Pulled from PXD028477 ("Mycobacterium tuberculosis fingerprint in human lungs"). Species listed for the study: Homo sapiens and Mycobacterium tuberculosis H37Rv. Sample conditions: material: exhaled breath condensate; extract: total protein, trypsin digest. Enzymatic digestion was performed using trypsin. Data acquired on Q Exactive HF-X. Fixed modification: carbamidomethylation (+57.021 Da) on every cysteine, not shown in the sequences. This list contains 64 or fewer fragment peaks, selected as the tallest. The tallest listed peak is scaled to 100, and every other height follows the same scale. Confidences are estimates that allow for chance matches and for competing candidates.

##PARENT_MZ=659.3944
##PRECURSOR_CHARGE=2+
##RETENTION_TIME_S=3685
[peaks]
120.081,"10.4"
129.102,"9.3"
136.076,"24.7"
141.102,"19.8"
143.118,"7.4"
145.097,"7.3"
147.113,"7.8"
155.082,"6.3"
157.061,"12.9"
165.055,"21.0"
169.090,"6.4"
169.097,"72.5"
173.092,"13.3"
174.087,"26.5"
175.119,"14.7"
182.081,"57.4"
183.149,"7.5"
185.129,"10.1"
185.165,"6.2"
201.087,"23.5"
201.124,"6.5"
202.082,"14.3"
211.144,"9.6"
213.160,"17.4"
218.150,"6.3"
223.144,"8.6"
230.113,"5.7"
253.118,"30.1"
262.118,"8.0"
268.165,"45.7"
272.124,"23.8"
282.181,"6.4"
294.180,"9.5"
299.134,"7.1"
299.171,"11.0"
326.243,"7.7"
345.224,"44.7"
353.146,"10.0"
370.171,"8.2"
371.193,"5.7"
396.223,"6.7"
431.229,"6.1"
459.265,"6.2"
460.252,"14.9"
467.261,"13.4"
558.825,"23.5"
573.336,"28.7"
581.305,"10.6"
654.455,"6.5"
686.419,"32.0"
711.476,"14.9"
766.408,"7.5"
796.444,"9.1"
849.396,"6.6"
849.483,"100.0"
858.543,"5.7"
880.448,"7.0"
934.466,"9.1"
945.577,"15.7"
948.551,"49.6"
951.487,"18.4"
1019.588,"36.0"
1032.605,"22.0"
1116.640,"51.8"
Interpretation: ATISSFGPILLAK (0.90)
PTMs: none
Formula: C62H104N14O17
Calculated monoisotopic mass: 1316.7704 Da
Explained intensity: 15%
Bond coverage: 8 of 12
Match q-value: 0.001
Organism: Mycobacterium tuberculosis
Neutral mass: 1316.774 Da
Order taken from the database: A1-T2, P8-L11
Assignments:
- 147.113: y1
- 218.150: y2
- 654.455: y6
- 711.476: y7
- 858.543: y8
- 945.577: y9
- 1032.605: y10
- 173.092: b2
- 129.102: y1-18
- 201.124: y2-17
- 155.082: b2-18
- 268.165: b3-18
- 145.097: a2
- 120.081: imm F